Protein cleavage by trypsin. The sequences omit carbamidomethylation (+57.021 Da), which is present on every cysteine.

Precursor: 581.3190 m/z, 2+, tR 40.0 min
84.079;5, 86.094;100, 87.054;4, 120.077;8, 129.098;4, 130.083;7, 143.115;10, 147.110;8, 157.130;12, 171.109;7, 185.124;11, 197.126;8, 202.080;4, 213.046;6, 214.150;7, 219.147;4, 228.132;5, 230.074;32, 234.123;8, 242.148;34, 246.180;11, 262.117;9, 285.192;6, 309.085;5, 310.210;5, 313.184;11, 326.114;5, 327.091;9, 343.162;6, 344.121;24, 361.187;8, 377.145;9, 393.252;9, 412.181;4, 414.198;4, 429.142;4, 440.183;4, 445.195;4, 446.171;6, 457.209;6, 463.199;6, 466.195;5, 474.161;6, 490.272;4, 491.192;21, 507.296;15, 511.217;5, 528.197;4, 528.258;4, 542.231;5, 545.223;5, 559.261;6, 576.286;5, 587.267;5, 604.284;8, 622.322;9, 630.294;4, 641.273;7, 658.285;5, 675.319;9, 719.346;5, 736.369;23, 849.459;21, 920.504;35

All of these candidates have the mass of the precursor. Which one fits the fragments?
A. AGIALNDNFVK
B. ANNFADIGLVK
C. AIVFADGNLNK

A, namely AGIALNDNFVK. Count of matched b and y ions: 10 for A, 2 for B and 2 for C.

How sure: 0.99
Fragment annotation: 147.11 = y_1; 246.18 = y_2; 393.25 = y_3; 507.30 = y_4; 622.32 = y_5; 736.37 = y_6; 849.46 = y_7; 920.50 = y_8; 242.15 = b_3; 313.18 = b_4; 130.08 = y_1-17; 490.27 = y_4-17; 719.35 = y_6-17; 214.15 = a_3; 285.19 = a_4; 202.08 = int(ND-28); 228.13 = int(LN); 230.07 = int(ND); 234.12 = int(NF-28); 262.12 = int(NF); 343.16 = int(LND); 344.12 = int(NDN); 361.19 = int(NFV); 377.15 = int(DNF); 414.20 = int(ALND); 457.21 = int(LNDN); 491.19 = int(NDNF); 84.08 = imm(K-17); 86.09 = imm(L/I); 87.05 = imm(N)